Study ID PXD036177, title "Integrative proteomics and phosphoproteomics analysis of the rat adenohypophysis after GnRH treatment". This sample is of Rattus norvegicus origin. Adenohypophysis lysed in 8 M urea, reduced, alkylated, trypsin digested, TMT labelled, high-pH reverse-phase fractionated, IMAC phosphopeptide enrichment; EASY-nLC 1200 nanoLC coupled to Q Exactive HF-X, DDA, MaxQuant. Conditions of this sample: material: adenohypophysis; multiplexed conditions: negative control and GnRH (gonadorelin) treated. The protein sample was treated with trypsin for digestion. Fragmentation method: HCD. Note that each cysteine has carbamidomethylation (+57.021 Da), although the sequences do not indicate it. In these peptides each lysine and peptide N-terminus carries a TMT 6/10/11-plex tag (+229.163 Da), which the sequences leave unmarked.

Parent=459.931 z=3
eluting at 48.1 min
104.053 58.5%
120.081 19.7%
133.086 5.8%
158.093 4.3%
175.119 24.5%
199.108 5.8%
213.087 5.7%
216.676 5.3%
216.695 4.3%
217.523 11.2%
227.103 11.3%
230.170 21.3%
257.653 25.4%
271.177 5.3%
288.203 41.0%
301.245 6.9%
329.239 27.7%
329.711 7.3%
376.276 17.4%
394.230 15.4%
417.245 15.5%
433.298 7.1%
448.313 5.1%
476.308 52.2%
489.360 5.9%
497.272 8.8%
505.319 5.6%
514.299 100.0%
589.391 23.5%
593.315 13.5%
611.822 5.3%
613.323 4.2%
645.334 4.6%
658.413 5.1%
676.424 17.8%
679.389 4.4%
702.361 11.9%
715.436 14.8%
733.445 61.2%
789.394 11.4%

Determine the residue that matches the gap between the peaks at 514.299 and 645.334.
Gap of 131.035 observed, consistent with residue mass 131.040 for methionine (M).

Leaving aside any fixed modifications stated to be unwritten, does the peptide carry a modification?
None.

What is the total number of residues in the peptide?
Number of residues: 10.

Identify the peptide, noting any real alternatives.
VFLSGMPELR (very strong)

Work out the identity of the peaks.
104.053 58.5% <Imm-M>
120.081 19.7% <Imm-F>
133.086 5.8% <?>
158.093 4.3% <y1-NH3>
175.119 24.5% <y1>
199.108 5.8% <internal PE-CO>
213.087 5.7% <?>
216.676 5.3% <?>
216.695 4.3% <?>
217.523 11.2% <?>
227.103 11.3% <internal PE>
230.170 21.3% <whole tag>
257.653 25.4% <y4++>
271.177 5.3% <y2-NH3>
288.203 41.0% <y2>
301.245 6.9% <a1>
329.239 27.7% <b1>
329.711 7.3% <?>
376.276 17.4% <?>
394.230 15.4% <?>
417.245 15.5% <y3>
433.298 7.1% <?>
448.313 5.1% <a2>
476.308 52.2% <b2>
489.360 5.9% <?>
497.272 8.8% <y4-NH3>
505.319 5.6% <?>
514.299 100.0% <y4>
589.391 23.5% <b3>
593.315 13.5% <?>
611.822 5.3% <?>
613.323 4.2% <?>
645.334 4.6% <y5>
658.413 5.1% <b4-H2O>
676.424 17.8% <b4>
679.389 4.4% <?>
702.361 11.9% <y6>
715.436 14.8% <b5-H2O>
733.445 61.2% <b5>
789.394 11.4% <y7>

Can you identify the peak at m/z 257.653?
mz=257.653; ion=y4++; description=the last 4 residues (PELR), charge 2+

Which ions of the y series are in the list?
y1, y2, y3, y4, y5, y6 and y7.

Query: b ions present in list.
b1, b2, b3, b4 and b5.